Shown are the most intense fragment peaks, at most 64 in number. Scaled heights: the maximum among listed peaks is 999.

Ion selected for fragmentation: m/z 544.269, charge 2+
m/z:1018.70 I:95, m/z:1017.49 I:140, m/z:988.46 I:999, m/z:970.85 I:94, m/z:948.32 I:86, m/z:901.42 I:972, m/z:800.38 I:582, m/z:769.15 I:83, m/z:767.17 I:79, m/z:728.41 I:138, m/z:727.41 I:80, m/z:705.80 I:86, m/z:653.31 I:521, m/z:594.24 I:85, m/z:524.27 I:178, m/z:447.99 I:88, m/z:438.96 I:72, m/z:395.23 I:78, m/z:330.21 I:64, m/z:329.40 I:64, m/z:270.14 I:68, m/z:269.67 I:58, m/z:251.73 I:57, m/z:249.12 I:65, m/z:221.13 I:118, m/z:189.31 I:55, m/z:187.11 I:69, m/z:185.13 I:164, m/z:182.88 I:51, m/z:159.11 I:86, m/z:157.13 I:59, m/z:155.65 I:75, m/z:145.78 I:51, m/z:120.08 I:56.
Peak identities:
395.23,y3+ +FTK
524.27,y4+ +E
653.31,y5+ +E
800.38,y6+ +F
901.42,y7+ +T
988.46,y8+ +S
187.11,b2+ +VS
270.14,b3-H2O+
159.11,a2+
221.13,int. TF-CO
249.12,int. TF
120.08,immonium F
Ranked matches:
- VSTFEEFTK (0.99)
Elemental formula: C50H74N10O17 | Calculated mass: 1086.5233 Da | Explained intensity: 68% | Bonds covered: 6 of 8

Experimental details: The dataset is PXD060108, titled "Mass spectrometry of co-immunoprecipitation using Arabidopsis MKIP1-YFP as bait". This one is from Arabidopsis thaliana. Proteins were cut into peptides with trypsin. Instrument = Q Exactive. The peak lists were processed by MaxQuant, which moves fragments of known charge to their 1+ m/z.